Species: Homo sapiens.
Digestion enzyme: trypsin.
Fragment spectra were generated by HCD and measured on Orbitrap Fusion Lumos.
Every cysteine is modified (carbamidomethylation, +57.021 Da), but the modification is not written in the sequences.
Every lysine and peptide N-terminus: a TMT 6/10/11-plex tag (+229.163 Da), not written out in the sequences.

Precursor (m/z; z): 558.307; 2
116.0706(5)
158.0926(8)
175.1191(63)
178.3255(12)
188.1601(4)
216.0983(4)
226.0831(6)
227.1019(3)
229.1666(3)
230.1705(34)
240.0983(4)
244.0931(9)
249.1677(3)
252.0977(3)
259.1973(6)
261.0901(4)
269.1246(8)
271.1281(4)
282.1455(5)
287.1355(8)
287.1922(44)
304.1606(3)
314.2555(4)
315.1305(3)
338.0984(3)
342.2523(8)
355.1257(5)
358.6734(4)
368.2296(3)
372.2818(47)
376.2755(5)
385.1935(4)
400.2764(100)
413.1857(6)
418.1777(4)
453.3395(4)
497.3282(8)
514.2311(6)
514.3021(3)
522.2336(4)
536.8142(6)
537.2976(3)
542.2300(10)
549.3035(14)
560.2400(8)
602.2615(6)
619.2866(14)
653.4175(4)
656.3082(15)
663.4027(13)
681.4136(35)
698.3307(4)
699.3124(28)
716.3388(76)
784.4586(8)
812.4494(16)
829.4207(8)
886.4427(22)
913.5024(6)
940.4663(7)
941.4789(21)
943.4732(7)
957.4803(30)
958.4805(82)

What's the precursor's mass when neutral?
Take the m/z, subtract 1.00728, multiply what remains by 2, and you get 1114.599 Da.

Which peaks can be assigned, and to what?
| m/z | ion |
|---|---|
| 158.0926 | y1-17 |
| 175.1191 | y1 |
| 230.1705 | whole tag |
| 259.1973 | a1 |
| 261.0901 | ME internal |
| 282.1455 | PPS internal |
| 287.1355 | y2-17 |
| 287.1922 | b1 |
| 304.1606 | y2 |
| 358.6734 | y6^2+ |
| 372.2818 | a2 |
| 400.2764 | b2 |
| 413.1857 | PPSM internal |
| 418.1777 | y3-17 |
| 497.3282 | b3 |
| 522.2336 | y4 |
| 542.2300 | PPSME internal |
| 549.3035 | parent-18^2+ |
| 602.2615 | y5-17 |
| 619.2866 | y5 |
| 653.4175 | a5 |
| 663.4027 | b5-18 |
| 681.4136 | b5 |
| 698.3307 | y6-18 |
| 699.3124 | y6-17 |
| 716.3388 | y6 |
| 784.4586 | a6 |
| 812.4494 | b6 |
| 829.4207 | y7 |

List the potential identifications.
- GLPPSMER: 99%

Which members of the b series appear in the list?
b1, b2, b3, b5 and b6.